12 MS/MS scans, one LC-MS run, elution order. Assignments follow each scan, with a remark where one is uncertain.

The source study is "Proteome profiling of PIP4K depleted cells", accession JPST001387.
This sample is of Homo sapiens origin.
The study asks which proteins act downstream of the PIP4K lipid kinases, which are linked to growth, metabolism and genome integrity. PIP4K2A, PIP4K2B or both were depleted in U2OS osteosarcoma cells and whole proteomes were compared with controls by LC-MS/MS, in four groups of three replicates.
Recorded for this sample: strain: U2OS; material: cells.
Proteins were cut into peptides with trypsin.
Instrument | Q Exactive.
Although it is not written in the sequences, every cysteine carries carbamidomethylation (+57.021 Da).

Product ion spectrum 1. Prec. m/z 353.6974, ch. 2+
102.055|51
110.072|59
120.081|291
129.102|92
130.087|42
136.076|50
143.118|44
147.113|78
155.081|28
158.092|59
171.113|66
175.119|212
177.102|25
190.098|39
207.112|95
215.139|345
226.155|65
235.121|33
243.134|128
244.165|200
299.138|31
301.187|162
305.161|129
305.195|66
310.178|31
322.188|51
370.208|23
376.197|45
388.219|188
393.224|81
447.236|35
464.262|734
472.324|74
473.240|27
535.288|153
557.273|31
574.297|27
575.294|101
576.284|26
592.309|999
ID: ATKSGSR
Match probability: 25%
Other candidates: nothing close
Ion assignments: 155.08 = b2-H2O, 158.09 = y1-NH3, 175.12 = y1, 301.19 = b3, 370.21 = b4-H2O, 388.22 = b4

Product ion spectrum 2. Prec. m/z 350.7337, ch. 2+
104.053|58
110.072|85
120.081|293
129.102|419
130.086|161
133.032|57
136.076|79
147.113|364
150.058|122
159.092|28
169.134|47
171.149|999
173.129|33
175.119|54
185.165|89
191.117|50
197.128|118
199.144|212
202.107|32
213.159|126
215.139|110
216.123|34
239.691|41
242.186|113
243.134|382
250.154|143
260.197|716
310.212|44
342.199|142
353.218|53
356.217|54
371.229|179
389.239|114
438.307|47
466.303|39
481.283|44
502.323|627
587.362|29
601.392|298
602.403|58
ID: unidentified

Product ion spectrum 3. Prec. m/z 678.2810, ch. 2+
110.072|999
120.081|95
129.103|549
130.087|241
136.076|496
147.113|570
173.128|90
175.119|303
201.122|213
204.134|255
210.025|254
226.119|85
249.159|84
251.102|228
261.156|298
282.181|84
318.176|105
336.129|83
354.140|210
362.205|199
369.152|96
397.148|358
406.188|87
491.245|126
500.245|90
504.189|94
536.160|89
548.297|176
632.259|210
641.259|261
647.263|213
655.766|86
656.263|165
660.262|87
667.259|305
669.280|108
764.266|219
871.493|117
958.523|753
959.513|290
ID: unknown

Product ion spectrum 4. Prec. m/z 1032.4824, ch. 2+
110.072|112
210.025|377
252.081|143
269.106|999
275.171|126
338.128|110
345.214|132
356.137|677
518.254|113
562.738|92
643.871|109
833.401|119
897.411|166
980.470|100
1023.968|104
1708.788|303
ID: MHSPQTSAMLFTVDNEAGK
Match probability: 90%
Other candidates: nothing close
Protein match: Alanine--tRNA ligase, cytoplasmic (AARS1, P49588)
Ion assignments: 110.07 = immonium H, 269.11 = b2, 275.17 = y3, 338.13 = b3-H2O, 356.14 = b3, 518.25 = y5, 833.40 = y8, 980.47 = y9, 1023.97 = parent-NH3 2+

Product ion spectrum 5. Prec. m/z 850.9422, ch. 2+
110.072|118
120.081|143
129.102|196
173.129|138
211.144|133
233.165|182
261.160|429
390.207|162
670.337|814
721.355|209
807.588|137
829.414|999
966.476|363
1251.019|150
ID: FLTPIYHPNIDSAGR
Match probability: 90%
Other candidates: nothing close
Protein match: Ubiquitin-conjugating enzyme E2 T (UBE2T, Q9NPD8)
Ion assignments: 110.07 = immonium H, 120.08 = immonium F, 211.14 = internal PI, 233.17 = a2, 261.16 = b2, 390.21 = y4, 670.34 = y12 2+, 829.41 = y8, 966.48 = y9

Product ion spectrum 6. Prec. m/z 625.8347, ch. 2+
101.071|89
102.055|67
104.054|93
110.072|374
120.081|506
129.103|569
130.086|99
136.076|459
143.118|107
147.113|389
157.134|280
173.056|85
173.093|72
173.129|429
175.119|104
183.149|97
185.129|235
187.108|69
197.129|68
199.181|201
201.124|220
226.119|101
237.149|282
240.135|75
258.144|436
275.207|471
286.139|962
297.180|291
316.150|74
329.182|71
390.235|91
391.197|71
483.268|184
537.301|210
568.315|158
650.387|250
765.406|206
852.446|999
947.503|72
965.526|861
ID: DGIISDIFDKK
Match probability: 99%
Other candidates: nothing close
Protein match: Interferon-induced, double-stranded RNA-activated protein kinase (EIF2AK2, P19525)
Ion assignments: 120.08 = immonium F, 129.10 = y1-H2O, 130.09 = y1-NH3, 147.11 = y1, 173.06 = b2, 173.13 = internal IS-CO, 201.12 = internal IS, 258.14 = a3, 275.21 = y2, 286.14 = b3, 316.15 = internal ISD, 390.24 = y3, 391.20 = internal FDK, 483.27 = y8 2+, 537.30 = y4, 568.32 = y10 2+, 650.39 = y5, 765.41 = y6, 852.45 = y7, 965.53 = y8

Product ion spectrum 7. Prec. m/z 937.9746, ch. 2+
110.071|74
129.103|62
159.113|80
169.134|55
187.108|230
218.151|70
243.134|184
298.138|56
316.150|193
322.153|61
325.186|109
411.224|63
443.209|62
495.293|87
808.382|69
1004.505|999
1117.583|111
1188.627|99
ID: SVELEEALPVTTAEGMAK
Match probability: 90%
Other candidates: nothing close
Protein match: Histone H1.10 (H1-10, Q92522)
Ion assignments: 129.10 = y1-H2O, 159.11 = a2, 187.11 = b2, 218.15 = y2, 243.13 = internal EL, 298.14 = b3-H2O, 316.15 = b3, 411.22 = b4-H2O, 808.38 = y8, 1004.51 = y10, 1117.58 = y11, 1188.63 = y12

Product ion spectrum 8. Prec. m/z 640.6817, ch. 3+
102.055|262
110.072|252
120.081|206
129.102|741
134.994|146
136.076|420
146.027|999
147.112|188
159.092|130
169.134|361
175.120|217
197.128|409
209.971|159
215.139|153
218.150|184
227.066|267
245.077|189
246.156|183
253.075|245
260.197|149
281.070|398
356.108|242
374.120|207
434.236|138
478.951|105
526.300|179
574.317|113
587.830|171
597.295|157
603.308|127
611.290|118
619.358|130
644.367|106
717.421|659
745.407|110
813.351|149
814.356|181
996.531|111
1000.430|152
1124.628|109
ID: EDEIPVLKDELIHELK
Match probability: 99%
Other candidates: nothing close
Protein match: Eukaryotic translation initiation factor 5B (EIF5B, O60841)
Ion assignments: 102.06 = a1, 110.07 = immonium H, 129.10 = y1-H2O, 147.11 = y1, 227.07 = b2-H2O, 245.08 = b2, 260.20 = y2, 356.11 = b3-H2O, 374.12 = b3, 526.30 = y4, 619.36 = y10 2+, 717.42 = y12 2+, 996.53 = y8, 1124.63 = y9

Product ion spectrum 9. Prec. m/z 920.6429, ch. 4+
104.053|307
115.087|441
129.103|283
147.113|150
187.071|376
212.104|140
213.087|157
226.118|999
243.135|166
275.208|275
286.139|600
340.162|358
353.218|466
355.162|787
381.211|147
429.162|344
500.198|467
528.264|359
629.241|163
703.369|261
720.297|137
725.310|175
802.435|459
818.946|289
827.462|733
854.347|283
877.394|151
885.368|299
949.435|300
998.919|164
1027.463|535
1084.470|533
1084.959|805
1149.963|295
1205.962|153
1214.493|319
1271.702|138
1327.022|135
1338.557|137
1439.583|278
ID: EGVIEPDTDAPQEMGDENAEITEEMMDQANDKK
Match probability: 90%
Other candidates: nothing close
Protein match: Hsc70-interacting protein (ST13, P50502)
Ion assignments: 104.05 = immonium M, 129.10 = y1-H2O, 147.11 = y1, 187.07 = b2, 275.21 = y2, 286.14 = b3, 355.16 = internal PQE, 381.21 = b4-H2O, 429.16 = internal PDTD, 500.20 = internal PDTDA, 528.26 = b5, 703.37 = y6, 720.30 = y12 2+, 949.44 = y8, 1027.46 = b10, 1084.47 = y19 2+, 1149.96 = y20 2+, 1214.49 = y21 2+, 1338.56 = y11

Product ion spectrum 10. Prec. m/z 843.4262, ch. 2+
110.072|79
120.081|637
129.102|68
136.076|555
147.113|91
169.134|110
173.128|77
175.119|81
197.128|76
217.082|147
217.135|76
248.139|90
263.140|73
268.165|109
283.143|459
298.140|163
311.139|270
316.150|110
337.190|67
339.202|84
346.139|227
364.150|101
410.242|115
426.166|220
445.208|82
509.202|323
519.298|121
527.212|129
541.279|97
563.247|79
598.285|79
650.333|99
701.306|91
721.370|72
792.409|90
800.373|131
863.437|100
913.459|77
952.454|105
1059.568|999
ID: unidentified

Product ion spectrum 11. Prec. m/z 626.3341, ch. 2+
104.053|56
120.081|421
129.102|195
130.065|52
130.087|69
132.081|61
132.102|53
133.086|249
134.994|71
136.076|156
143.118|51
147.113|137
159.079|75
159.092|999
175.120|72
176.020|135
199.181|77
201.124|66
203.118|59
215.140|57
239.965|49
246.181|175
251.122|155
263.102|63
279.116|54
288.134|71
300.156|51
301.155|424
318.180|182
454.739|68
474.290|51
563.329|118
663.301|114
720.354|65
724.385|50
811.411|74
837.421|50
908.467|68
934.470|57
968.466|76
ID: LGLMEMIAFAR
Match probability: 55%
Other candidates: nothing close
Ion assignments: 104.05 = immonium M, 120.08 = immonium F, 143.12 = a2, 175.12 = y1, 837.42 = y7, 968.47 = y8

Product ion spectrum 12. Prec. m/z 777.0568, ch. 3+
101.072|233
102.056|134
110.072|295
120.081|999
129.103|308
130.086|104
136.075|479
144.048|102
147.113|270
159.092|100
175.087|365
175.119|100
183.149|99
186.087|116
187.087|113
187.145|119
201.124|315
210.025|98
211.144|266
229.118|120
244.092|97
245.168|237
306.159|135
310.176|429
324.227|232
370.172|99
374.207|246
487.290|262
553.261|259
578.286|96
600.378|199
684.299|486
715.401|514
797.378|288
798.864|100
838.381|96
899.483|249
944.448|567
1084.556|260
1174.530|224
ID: YPLIIDPSGQATEFIMNEYK
Match probability: 90%
Other candidates: nothing close
Protein match: Cytoplasmic dynein 1 heavy chain 1 (DYNC1H1, Q14204)
Ion assignments: 101.07 = immonium Q, 102.06 = immonium E, 120.08 = immonium F, 129.10 = y1-H2O, 130.09 = y1-NH3, 136.08 = immonium Y, 147.11 = y1, 183.15 = internal PL-CO, 186.09 = internal GQ, 201.12 = internal ID-CO, 211.14 = internal PL, 229.12 = internal ID, 244.09 = internal NE, 310.18 = y2, 324.23 = internal PLI, 370.17 = internal PSGQ, 374.21 = b3, 487.29 = b4, 553.26 = y4, 600.38 = b5, 684.30 = y5, 715.40 = b6, 797.38 = y6, 798.86 = y14-H2O 2+, 899.48 = b8, 944.45 = y7, 1084.56 = b10, 1174.53 = y9